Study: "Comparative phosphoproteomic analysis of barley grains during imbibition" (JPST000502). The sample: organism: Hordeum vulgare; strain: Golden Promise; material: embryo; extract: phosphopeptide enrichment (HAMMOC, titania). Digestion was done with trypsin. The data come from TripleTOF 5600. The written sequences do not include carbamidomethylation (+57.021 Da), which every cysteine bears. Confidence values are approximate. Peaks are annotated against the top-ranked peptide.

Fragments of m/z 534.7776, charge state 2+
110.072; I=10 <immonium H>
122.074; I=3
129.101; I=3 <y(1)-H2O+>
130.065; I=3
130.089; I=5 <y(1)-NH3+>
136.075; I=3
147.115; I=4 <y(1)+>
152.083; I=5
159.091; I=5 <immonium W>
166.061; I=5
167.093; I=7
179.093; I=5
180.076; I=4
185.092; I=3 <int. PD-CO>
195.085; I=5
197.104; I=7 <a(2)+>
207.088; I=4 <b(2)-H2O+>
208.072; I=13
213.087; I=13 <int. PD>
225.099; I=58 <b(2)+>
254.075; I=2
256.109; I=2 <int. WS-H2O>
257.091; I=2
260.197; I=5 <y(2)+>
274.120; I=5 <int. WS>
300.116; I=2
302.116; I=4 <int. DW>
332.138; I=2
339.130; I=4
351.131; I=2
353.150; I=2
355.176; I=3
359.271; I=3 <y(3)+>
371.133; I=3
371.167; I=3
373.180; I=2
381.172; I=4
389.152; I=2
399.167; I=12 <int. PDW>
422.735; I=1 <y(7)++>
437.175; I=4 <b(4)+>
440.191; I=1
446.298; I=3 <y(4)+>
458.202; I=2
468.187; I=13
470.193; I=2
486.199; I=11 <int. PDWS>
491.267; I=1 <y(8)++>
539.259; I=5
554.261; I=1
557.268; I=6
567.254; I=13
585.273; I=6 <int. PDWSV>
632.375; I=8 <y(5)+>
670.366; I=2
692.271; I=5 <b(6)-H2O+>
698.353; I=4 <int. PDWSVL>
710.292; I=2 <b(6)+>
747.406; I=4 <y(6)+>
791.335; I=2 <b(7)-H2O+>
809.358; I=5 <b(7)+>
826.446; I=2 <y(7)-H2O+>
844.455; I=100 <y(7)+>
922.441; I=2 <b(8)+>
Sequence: SHPDWSVLK
Certainty: 99%
Mods: none | Theoretical neutral mass: 1067.5400 Da | Share of listed intensity explained: 70% | Neutral mass: 1067.541 Da | Residues the ladder does not order: none